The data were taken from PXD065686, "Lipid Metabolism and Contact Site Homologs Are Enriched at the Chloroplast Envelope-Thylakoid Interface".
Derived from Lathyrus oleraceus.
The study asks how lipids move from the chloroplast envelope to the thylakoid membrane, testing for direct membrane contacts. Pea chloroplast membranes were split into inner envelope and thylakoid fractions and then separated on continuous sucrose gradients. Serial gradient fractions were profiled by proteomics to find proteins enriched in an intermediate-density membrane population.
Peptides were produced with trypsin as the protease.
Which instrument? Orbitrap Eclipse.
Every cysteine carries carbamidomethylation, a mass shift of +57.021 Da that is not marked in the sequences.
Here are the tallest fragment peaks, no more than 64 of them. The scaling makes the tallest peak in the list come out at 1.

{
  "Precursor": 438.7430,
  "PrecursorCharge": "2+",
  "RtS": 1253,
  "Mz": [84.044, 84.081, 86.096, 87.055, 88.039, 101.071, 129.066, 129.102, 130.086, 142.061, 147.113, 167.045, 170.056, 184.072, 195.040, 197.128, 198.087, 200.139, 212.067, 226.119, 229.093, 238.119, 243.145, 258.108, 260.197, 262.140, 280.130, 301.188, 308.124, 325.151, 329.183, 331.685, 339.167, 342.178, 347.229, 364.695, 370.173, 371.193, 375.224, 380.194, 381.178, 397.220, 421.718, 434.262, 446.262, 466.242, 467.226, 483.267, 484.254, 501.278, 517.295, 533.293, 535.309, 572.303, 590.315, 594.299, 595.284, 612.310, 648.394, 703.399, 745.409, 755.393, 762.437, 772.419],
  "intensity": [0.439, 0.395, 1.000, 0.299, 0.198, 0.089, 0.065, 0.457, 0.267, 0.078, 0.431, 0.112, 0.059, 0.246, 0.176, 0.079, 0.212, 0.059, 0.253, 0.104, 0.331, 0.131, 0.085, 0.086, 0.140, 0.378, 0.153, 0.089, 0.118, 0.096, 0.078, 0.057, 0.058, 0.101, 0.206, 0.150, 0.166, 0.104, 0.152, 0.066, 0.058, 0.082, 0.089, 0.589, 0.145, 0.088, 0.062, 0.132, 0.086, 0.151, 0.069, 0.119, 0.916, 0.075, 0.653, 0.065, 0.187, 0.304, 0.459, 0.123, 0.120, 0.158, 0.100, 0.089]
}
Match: NNLTSSLK
How sure: 99%
Also possible: none in contention
Formula: C36H65N11O14
Theoretical neutral mass: 875.4712 Da
Precursor mass error: +0.2 ppm
Matched intensity: 50%
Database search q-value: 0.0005
Protein match: dihydrolipoyl dehydrogenase (KIW84_040884, A0A9D4X8H0)
Taxon: Pisum sativum
Stretches of unproven order: none
Interpreted peaks:
y1: 147.113
y2: 260.197
y3: 347.229
y4: 434.262
y5: 535.309
y6: 648.394
y7: 762.437
b2: 229.093
b3: 342.178
y1-H2O: 129.102
y1-NH3: 130.086
y5-H2O: 517.295
y7-NH3: 745.409
b2-NH3: 212.067
b3-NH3: 325.151
a1: 87.055
internal NLT: 329.183
immonium K-NH3: 84.081
immonium L/I: 86.096
Further peaks fit a co-eluting peptide: KNPGSQIGSAIDK (3+, m/z 438.91): b2 243.145, y2 262.140, y3 375.224, b4 397.220, y4 446.262, b5 484.254, y5 533.293, y6 590.315, b6 612.310, y7 703.399